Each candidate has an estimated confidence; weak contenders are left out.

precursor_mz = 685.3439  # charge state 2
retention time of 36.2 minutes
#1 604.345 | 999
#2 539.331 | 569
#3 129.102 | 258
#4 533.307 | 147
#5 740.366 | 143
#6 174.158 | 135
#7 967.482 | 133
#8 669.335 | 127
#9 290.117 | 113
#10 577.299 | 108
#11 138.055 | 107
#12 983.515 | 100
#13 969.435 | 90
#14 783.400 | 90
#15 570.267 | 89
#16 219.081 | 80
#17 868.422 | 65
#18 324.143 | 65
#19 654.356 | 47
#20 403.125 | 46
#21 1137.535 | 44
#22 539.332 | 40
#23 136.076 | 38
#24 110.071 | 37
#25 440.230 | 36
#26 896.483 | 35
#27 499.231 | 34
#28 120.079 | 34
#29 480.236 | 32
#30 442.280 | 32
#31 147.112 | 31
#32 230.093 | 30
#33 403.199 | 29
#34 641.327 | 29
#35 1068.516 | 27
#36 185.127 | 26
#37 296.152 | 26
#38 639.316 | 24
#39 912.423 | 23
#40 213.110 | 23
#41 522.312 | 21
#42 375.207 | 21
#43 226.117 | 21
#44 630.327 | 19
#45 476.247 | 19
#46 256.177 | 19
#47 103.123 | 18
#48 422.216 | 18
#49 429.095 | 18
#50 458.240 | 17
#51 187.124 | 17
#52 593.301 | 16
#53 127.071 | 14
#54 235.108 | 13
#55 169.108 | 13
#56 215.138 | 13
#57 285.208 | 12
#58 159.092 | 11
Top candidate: AM[+15.9949]ALVQYPDFAK - 99%
Molecular formula: C63H96N14O18S
Theoretical neutral mass: 1368.6748 Da
Backbone bonds with an ion: 8 of 11
Observed mass: 1368.673 Da
Order not shown by the fragments: A1-M2, D9-A11
Fragment matches:
120.079 imm(F)
129.102 y1-H2O
136.076 imm(Y)
147.112 y1
219.081 b2
226.117 b3-CH4SO
290.117 b3
375.207 a4
403.199 b4
480.236 y4
577.299 y5
630.327 b6
740.366 y6
868.422 y7
967.482 y8

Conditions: The digest was prepared with trypsin.